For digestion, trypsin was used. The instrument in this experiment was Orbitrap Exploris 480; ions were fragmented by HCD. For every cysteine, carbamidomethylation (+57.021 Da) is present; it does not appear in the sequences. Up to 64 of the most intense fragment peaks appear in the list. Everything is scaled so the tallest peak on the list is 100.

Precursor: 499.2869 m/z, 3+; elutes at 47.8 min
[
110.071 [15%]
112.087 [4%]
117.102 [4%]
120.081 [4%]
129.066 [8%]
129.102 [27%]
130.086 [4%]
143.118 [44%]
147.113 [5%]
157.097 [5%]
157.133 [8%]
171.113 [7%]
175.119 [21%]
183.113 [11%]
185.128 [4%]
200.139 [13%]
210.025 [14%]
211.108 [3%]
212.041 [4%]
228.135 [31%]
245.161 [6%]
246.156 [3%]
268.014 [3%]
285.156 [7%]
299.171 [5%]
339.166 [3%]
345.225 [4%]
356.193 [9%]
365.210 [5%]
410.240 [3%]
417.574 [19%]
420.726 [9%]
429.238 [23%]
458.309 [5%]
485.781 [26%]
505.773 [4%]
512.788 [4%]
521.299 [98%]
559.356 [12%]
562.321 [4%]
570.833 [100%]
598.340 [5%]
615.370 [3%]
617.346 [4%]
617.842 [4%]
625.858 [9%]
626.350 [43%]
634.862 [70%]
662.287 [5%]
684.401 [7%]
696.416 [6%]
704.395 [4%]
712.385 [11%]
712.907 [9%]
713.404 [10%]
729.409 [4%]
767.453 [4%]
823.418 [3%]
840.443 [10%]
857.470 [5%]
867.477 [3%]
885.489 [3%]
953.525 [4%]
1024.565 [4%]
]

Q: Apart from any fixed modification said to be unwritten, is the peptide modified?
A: Negative.

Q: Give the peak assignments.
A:
ion	m/z
Imm-R-NH3	112.087
b_2	129.066
int GV-CO	129.102
int VA-CO	143.118
int GV	157.097
int AI-CO	157.133
int VA	171.113
y_1	175.119
int AI	185.128
a_3	200.139
b_3	228.135
int GVQ	285.156
int QVA	299.171
b_4-NH3	339.166
b_4	356.193
y_7²⁺	365.210
y_8-NH3²⁺	420.726
y_8²⁺	429.238
y_9²⁺	485.781
y_10-NH3²⁺	512.788
y_10²⁺	521.299
y_11-NH3²⁺	562.321
y_11²⁺	570.833
y_6-NH3	598.340
y_6	615.370
y_12-NH3²⁺	626.350
y_12²⁺	634.862
y_13²⁺	684.401
y_14-NH3²⁺	704.395
y_7-NH3	712.385
y_14²⁺	712.907
y_14²⁺ iso1	713.404
y_7	729.409
y_8-NH3	840.443
y_8	857.470
y_9-NH3	953.525
y_10-NH3	1024.565

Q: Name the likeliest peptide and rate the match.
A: AGVQVAIQNGGGLRR - firm

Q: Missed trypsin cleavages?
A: Uncut after R14; total 1.